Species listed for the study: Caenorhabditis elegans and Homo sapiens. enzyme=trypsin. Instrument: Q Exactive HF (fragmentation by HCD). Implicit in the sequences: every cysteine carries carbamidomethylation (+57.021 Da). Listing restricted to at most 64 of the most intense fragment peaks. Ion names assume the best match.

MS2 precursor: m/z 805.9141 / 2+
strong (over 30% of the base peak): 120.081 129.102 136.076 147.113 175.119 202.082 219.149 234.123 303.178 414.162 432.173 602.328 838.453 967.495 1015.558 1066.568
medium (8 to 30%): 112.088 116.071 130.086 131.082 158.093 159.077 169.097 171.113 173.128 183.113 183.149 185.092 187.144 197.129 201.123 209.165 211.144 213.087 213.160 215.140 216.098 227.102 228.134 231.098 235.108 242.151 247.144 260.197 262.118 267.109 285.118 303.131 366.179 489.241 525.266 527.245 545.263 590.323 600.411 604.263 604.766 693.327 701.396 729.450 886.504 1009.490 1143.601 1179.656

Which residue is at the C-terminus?
That is arginine (R).

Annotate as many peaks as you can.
{"y1": 175.119, "y3": 303.178, "y5": 489.241, "y6": 602.328, "y7": 701.396, "y8": 838.453, "y9": 967.495, "y10": 1066.568, "y11": 1179.656, "y11^2": 590.323, "b2": 202.082, "b3": 303.131, "b4": 432.173, "b5": 545.263, "b9": 1009.490, "y1-17": 158.093, "y10-17^2": 525.266, "b3-18": 285.118, "b4-18": 414.162, "b5-18": 527.245, "int. TE-18": 213.087, "int. IV": 213.160, "int. NT": 216.098, "int. TE": 231.098, "int. EH": 267.109, "int. VEH": 366.179, "imm R-17": 112.088}

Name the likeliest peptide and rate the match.
SNTEIVEHVLADGAR - almost certain, 99%

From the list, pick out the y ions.
y1, y3, y5, y6, y7, y8, y9, y10 and y11.

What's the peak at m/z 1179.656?
m/z 1179.656 = y11; the last 11 residues (IVEHVLADGAR), charge 1+.